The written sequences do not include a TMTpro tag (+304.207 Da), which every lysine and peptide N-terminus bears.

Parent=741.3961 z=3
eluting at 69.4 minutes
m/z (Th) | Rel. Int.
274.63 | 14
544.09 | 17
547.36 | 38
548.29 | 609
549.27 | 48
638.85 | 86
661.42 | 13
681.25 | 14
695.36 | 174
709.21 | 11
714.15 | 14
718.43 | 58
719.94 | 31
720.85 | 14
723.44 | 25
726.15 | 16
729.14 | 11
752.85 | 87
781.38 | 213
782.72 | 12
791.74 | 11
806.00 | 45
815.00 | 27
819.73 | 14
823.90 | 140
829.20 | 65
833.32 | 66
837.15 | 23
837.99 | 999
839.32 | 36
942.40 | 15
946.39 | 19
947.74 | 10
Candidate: HM[+15.9949]NGSLGSGDIDGLPK
Match confidence: 90%
PTMs: oxidation on M2 | Formula: C82[13C]14H158N22[15N]4O31S | Theoretical neutral mass: 2221.1658 Da | Error: +0.3 ppm | Matched intensity: 79% | Bonds covered: 5 of 15 | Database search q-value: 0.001 | From protein: Single-stranded DNA-binding protein 3 (Ssbp3, Q9D032) | Location: 330-345 | Measured neutral mass: 2221.166 Da | Peptide ends: one end was not made by the enzyme
Peaks accounted for:
548.29,y2 +PK
718.43,y4 +GL
833.32,y5 +D
638.85,b10++
695.36,b11++ +I
752.85,b12++ +D
781.38,b13++ +G
837.99,b14++ +L
549.27,y2 13C

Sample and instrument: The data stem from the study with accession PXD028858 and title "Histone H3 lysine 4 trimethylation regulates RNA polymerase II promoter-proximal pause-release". Sample origin: Mus musculus. Sample conditions: strain: E14 embryonic stem cells, DPY30-mAID; material: cells; extract: immunoprecipitate; mixed conditions: vehicle (DMSO) 0 h and auxin 8 h; anti-RNA polymerase II and IgG control pull-downs. The sample was digested using trypsin. How were the spectra acquired? On Orbitrap Fusion Lumos, using CID. Expect fragment mass errors of up to 0.5 m/z.